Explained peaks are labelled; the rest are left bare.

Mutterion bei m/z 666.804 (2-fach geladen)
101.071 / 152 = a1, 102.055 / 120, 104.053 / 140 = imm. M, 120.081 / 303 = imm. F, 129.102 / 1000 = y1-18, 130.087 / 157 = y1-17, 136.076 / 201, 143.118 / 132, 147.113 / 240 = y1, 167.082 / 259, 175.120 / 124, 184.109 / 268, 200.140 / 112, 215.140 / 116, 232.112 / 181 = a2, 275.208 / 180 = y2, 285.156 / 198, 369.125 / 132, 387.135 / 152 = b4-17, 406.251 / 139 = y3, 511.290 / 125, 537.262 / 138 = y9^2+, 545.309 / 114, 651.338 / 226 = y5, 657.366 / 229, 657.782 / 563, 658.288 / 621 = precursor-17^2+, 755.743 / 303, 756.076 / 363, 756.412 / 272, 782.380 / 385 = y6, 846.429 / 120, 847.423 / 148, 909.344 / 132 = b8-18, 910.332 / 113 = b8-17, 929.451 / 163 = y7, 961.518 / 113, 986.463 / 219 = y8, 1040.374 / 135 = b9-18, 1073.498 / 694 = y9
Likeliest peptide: QMSGFMNMMKK - 99%
PTMs: none
Formula: C55H93N15O15S4
Calculated mass: 1331.5858 Da
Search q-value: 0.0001
Source protein: Putative arsenical pump-driving ATPase (arsA, Q6M0V5)
Protein positions: 186-196
Species: Methanococcus maripaludis
Precursor neutral mass: 1331.593 Da
Order not fixed by the main ion series: Q1-M2, N7-M8

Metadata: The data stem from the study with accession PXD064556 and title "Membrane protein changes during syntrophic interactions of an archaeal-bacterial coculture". The study's record names Nitratidesulfovibrio vulgaris str. Hildenborough and Methanococcus maripaludis S2. Sample conditions: treatment: monoculture; material: whole cells; medium: CCMA medium, anaerobic, 37 °C; time: stationary phase. Enzymatic digestion was performed using trypsin. The fragmentation method was HCD, and the measurements were made on Orbitrap Exploris 480.